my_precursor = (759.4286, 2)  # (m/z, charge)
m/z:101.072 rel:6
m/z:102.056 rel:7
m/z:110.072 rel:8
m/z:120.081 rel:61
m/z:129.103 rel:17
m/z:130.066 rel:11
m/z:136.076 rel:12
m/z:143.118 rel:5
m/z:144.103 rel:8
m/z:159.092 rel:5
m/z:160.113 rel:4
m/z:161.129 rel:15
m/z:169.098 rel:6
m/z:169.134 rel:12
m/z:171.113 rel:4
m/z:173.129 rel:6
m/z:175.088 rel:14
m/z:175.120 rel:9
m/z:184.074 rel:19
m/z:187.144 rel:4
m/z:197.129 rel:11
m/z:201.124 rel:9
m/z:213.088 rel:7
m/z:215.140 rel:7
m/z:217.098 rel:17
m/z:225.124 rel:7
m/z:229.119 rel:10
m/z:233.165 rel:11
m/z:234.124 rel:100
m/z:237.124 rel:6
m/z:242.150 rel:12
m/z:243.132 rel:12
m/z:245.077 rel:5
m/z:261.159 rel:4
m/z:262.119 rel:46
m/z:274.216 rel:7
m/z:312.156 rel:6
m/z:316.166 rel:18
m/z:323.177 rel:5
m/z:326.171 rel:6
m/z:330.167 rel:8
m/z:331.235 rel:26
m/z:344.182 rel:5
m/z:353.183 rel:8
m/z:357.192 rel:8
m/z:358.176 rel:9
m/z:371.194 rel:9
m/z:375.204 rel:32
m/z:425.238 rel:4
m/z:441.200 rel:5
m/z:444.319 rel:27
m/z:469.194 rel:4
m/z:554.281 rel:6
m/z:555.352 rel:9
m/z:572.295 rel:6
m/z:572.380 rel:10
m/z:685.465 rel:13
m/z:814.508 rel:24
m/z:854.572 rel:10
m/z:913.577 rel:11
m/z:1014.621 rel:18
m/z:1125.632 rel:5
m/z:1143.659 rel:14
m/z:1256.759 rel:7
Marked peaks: -
Proposed peptides: unassigned
Neutral mass: 1516.843 Da

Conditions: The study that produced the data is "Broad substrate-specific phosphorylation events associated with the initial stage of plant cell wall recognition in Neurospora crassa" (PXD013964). The sample was obtained from Neurospora crassa. Recorded for this sample: strain: FGSC 2489; genotype: wild type; medium: Vogel's salts, pre-grown on 2% sucrose; treatment: cellobiose; dose: 0.5%; time: 2 minute. Protein cleavage by trypsin. Data acquired on Q Exactive.